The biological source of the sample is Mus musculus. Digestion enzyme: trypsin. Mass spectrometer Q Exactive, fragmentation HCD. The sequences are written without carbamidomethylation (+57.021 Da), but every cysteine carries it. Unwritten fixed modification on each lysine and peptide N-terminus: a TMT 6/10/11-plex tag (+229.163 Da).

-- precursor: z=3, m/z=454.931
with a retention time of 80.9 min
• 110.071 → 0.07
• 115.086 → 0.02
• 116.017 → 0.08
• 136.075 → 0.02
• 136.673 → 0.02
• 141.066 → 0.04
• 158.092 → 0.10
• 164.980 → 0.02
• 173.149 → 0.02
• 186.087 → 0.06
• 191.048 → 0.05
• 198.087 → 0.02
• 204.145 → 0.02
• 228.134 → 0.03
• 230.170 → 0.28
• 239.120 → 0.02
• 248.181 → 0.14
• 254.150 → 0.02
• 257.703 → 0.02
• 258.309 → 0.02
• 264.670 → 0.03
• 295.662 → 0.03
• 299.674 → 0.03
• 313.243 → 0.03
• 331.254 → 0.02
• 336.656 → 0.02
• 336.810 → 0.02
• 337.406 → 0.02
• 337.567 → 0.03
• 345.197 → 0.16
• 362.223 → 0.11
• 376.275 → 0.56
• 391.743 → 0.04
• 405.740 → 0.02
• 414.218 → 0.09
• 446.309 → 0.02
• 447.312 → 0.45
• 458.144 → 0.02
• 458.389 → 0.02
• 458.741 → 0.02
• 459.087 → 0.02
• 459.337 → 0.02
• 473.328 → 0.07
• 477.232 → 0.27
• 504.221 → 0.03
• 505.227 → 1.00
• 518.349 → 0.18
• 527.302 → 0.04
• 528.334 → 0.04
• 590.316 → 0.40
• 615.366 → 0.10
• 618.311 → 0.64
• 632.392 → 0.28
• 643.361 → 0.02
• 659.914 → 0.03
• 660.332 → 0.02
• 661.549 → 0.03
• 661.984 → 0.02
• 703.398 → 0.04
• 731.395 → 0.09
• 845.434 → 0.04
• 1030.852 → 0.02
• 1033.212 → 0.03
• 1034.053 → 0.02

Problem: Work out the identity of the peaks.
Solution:
376.275 y1
447.312 y2
518.349 y3
632.392 y4
345.197 b1
505.227 b2
618.311 b3
731.395 b4
845.434 b5
615.366 y4-NH3
477.232 a2
590.316 a3
703.398 a4
158.092 int NA-CO
186.087 int NA
228.134 int IN
230.170 tag ion

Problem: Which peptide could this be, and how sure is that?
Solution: DCLINAAK [very high]

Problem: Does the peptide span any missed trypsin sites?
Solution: Count: 0.